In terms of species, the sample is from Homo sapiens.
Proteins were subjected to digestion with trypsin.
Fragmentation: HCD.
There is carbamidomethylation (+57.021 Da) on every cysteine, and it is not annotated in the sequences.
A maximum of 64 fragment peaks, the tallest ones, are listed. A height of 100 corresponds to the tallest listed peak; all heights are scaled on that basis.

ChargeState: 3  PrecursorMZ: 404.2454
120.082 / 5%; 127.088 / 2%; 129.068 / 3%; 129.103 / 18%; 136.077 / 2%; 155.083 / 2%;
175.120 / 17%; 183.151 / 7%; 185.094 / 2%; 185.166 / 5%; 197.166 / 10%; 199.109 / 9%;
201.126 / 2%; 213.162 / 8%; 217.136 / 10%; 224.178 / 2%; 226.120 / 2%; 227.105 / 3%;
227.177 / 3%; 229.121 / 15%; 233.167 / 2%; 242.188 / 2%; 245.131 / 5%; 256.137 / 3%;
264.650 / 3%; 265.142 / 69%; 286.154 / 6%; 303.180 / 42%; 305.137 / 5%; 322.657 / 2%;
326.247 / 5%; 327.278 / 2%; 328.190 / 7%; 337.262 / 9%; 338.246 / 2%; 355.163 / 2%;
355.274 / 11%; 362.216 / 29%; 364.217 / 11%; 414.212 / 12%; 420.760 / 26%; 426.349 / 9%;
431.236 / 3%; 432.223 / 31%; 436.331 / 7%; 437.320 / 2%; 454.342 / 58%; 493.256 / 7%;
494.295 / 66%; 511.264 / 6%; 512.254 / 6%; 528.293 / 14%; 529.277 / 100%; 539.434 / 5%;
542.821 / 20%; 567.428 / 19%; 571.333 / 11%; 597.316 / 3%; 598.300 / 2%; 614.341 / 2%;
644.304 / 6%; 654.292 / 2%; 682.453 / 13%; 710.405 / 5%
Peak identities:
y(4) 529.277
y(4)(2+) 265.142
b(4) 454.342
y(2) 303.180
y(3) 432.223
b(5) 567.428
y(1) 175.120
int LD 229.121
b(6) 682.453
y(3)-H2O 414.212
b(3) 355.274
int PQ(deam)-CO 199.109
b(3)-H2O 337.262
a(4) 426.349
int LV 213.162
int VLD 328.190
b(4)-H2O 436.331
y(4)-NH3 512.254
y(5) 644.304
y(2)-NH3 286.154
y(4)-H2O 511.264
a(5) 539.434
int LV-CO 185.166
int LLV 326.247
int LL 227.177
int PQ(deam) 227.105
b(2)-H2O 224.178
int PQ(deam)Q 355.163
b(4)-NH3 437.320
a(3) 327.278
int LD-CO 201.126
b(2) 242.188
b(3)-NH3 338.246
y(5)(2+) 322.657
Candidates, best first:
  KLLVLDPQ(deam)QR [confident, 98%]
Modified residues: deamidation on Q8
Molecular formula: C54H95N15O16
Calculated mass: 1209.7081 Da
Precursor mass error: +5.2 ppm
Cleavages seen: 8 of 9